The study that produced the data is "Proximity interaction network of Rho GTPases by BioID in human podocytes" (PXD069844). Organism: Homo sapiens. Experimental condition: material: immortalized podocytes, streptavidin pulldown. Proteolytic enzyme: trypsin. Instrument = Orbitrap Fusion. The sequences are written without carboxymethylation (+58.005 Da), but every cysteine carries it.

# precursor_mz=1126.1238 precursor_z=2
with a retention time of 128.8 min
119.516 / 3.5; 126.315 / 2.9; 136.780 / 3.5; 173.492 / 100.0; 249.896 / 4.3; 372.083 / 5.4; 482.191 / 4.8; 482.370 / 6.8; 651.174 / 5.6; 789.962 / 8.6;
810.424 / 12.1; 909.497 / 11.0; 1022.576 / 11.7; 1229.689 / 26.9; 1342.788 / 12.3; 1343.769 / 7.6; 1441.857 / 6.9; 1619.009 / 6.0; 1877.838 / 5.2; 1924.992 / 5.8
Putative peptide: LCTLALHVLPNSSIGILATTR
Conf.: 60%
Measured neutral mass: 2250.233 Da
Fragment annotation: 1229.689 -> y12, 1342.788 -> y13, 810.424 -> b7, 1022.576 -> b9, 909.497 -> b8, 789.962 -> y15²⁺, 1441.857 -> y14